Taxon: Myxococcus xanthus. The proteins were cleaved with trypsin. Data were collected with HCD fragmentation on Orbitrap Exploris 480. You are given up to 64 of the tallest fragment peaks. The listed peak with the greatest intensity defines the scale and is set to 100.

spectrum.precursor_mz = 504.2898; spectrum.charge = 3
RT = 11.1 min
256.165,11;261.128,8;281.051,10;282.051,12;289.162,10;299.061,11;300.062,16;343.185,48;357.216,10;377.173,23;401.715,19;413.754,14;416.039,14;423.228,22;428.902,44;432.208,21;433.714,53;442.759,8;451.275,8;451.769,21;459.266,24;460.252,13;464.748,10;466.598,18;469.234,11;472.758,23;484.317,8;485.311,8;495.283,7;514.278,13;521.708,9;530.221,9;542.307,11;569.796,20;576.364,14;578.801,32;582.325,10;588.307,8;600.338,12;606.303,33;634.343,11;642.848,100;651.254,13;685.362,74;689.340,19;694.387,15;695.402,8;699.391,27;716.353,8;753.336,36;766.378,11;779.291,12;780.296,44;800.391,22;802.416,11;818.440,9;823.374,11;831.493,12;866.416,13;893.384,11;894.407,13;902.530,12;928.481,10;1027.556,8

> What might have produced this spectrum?
LLKEVKDPQNQAK - secure

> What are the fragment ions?
y11++	642.848
y6+	685.362
y6++	343.185
y11+++	428.902
y10++	578.801
y12++	699.391
y7+	800.391
y10-H2O++	569.796
y12+++	466.598
b7++	413.754
y4+	460.252
y9++	514.278
y11-NH3++	634.343
int. KEV	357.216
y8++	464.748
y8+	928.481
int. KEVK	485.311
y9+	1027.556
y5+	588.307
b4+	484.317
Probably co-isolated: AALM(ox)M(ox)GINR [z=2] - b3+ 256.165, y2+ 289.162, y4+ 459.266, y5+ 606.303, y6+ 753.336